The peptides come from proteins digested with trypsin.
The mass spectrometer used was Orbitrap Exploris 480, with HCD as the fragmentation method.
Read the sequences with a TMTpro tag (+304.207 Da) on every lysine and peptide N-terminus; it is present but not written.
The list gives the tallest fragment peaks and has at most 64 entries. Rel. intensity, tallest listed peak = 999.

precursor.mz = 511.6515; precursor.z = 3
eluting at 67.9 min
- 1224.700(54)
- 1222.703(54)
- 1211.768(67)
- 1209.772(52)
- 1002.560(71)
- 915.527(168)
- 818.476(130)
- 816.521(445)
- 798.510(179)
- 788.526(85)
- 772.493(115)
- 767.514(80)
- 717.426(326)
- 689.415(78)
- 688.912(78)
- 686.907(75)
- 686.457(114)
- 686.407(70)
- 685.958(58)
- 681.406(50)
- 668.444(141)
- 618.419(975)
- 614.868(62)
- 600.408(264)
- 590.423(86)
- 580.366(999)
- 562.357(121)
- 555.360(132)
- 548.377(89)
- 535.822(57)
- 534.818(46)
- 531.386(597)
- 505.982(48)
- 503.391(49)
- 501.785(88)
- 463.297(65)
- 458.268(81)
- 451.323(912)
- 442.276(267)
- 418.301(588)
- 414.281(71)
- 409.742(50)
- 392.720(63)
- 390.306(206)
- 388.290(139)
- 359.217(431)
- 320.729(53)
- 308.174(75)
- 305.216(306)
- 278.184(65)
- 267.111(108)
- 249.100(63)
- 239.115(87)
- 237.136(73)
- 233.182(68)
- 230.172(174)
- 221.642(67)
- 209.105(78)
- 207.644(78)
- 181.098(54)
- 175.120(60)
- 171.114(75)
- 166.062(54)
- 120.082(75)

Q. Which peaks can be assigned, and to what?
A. y1 = 451.323, y2 = 580.366, y3 = 717.426, y3²⁺ = 359.217, y4 = 818.476, y4²⁺ = 409.742, y5 = 915.527, y5²⁺ = 458.268, y6 = 1002.560, y6²⁺ = 501.785, b1 = 418.301, b2 = 531.386, b3 = 618.419, b5 = 816.521, y2-H2O = 562.357, b3-H2O = 600.408, b5-H2O = 798.510, a1 = 390.306, a2 = 503.391, a3 = 590.423, a5 = 788.526, internal TH = 239.115, internal HE-H2O = 249.100, internal HE = 267.111, intact tag = 305.216

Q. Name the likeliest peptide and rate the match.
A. LLSPTHEK (confident, 99%)

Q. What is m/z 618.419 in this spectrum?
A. m/z 618.419 = b3; the first 3 residues (LLS), charge 1+.

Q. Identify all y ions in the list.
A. y1, y2, y3, y4, y5 and y6.

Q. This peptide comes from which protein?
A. Ubiquitin carboxyl-terminal hydrolase 10 (Usp10, P52479), residues 539 to 546.

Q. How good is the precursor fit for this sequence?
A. That is an error of +7.0 ppm, since the calculated m/z is 511.6479.